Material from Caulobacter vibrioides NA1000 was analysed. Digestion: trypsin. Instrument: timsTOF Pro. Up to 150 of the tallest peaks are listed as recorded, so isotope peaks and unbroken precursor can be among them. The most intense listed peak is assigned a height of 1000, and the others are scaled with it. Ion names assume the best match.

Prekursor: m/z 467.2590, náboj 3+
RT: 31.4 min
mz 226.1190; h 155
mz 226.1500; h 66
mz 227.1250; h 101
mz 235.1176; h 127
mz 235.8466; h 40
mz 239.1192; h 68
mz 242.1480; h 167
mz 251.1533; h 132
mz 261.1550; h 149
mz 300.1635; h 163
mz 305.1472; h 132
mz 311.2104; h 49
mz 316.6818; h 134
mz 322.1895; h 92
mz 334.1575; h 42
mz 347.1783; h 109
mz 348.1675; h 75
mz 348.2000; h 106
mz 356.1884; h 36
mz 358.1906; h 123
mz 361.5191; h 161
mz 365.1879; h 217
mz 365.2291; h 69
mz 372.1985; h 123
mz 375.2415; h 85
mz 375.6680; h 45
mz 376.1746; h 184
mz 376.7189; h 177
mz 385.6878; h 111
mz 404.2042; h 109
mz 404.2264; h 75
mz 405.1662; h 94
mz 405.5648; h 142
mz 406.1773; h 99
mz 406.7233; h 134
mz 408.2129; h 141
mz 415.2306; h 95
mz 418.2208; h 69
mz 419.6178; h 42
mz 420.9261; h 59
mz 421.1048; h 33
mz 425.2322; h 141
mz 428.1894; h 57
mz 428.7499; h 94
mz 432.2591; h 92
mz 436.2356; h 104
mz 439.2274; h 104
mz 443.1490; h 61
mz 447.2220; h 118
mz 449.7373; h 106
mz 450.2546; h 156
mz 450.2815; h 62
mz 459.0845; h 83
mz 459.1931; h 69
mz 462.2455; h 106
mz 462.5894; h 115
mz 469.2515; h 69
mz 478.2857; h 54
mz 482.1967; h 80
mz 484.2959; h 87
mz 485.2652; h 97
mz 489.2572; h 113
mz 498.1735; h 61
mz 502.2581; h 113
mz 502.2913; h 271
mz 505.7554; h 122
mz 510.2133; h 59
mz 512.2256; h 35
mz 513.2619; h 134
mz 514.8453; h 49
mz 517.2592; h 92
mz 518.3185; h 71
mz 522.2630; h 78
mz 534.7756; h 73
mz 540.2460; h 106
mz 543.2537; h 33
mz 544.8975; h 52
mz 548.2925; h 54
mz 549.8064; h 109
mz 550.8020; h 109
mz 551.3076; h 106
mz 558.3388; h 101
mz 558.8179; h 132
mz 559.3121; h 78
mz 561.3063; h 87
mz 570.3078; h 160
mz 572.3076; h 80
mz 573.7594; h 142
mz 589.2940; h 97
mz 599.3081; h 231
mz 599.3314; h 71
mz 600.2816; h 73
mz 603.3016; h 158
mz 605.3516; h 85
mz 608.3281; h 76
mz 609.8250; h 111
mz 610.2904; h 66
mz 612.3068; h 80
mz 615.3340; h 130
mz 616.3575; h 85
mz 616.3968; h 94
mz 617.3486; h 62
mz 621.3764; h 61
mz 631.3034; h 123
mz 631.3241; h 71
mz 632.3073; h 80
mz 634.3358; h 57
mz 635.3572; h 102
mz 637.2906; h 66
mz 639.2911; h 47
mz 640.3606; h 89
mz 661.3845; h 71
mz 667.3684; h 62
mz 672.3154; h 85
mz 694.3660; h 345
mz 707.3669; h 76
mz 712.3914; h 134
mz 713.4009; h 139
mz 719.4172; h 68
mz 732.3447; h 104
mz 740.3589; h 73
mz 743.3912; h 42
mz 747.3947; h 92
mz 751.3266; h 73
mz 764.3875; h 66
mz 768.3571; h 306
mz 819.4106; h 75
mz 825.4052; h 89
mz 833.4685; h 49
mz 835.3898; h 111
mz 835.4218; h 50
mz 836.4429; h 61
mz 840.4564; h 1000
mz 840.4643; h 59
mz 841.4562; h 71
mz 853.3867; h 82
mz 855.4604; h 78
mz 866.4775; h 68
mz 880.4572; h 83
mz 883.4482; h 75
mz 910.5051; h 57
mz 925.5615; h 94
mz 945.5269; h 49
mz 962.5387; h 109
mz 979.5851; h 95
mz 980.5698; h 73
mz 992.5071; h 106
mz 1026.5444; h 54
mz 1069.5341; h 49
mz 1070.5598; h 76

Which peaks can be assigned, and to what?
y2 +NK 261.1550, y4 +QL 502.2913, y6²⁺ +HI 376.7189, y7 +N 866.4775, y8 +L 979.5851, y9²⁺ +H 558.8179, b7²⁺ 449.7373, b8 +Q 1026.5444, b9²⁺ +L 570.3078, y4-NH3 485.2652, y7-NH3²⁺ 425.2322, y8-NH3 962.5387, b5-NH3 631.3034, b6-NH3 768.3571, b7-H2O 880.4572, b9-H2O²⁺ 561.3063, b5-NH3 isotope 632.3073

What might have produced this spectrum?
WPHLNHIQLNK
Estimated probability: 99%

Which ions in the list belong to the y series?
y2, y4, y6, y7, y8 and y9.

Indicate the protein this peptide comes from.
Pseudouridine synthase (CCNA_02059, A0A0H3C9P6), residues 28 to 38.

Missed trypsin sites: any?
Zero missed sites.

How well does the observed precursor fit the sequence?
Taking 467.2580 as the calculated m/z, the error equals +2.2 ppm.